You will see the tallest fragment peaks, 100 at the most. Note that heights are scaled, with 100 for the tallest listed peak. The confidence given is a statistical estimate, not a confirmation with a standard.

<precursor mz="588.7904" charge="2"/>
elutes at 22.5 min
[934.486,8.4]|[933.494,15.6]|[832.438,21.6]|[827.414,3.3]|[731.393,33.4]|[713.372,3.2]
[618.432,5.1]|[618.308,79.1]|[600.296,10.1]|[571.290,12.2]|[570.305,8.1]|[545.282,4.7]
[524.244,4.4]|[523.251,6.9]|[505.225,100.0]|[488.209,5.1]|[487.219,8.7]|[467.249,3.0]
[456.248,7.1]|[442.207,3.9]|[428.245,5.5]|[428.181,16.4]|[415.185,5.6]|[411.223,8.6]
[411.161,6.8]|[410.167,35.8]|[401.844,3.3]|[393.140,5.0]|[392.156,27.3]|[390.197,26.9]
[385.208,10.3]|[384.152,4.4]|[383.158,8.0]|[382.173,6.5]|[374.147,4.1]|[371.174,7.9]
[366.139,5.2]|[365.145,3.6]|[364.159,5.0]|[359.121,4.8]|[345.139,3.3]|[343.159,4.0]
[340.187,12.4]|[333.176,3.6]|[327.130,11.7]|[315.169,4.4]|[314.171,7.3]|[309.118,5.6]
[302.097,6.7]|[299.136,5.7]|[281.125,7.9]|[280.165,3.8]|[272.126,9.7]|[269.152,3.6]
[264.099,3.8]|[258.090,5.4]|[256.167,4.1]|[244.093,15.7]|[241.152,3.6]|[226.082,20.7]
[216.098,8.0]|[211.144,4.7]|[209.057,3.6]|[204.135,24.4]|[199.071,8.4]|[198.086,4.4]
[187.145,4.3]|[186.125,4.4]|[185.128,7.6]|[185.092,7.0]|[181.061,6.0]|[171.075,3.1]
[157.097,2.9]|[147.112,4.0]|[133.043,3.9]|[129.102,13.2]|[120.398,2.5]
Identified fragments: 147.11 = y1 | 204.14 = y2 | 333.18 = y3 | 390.20 = y4 | 505.23 = y5 | 618.31 = y6 | 731.39 = y7 | 832.44 = y8 | 933.49 = y9 | 467.25 = y9(2+) | 244.09 = b2 | 345.14 = b3 | 129.10 = y1-H2O | 186.13 = y2-H2O | 315.17 = y3-H2O | 487.22 = y5-H2O | 600.30 = y6-H2O | 226.08 = b2-H2O | 327.13 = b3-H2O | 428.18 = b4-H2O | 216.10 = a2 | 302.10 = int. DGE | 359.12 = int. DGEG | 415.19 = int. IDGE
Plausible peptides:
* ENTTIIDGEGK | confident, 99%
Modified residues: none
Molecular formula: C48H81N13O21
Mass error: -0.6 ppm
Intensity explained: 56%
Observed mass: 1175.566 Da
Stretches of unproven order: E1-N2

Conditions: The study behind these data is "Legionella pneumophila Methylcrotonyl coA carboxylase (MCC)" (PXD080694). The study's record names Legionella pneumophila subsp. pneumophila and Legionella pneumophila subsp. pneumophila str. Philadelphia 1. The sample: strain: Philadelphia 1 (ATCC 33152); extract: StrepXT affinity purification, SDS-PAGE gel band. Protease: trypsin. Which instrument? Orbitrap Exploris 240.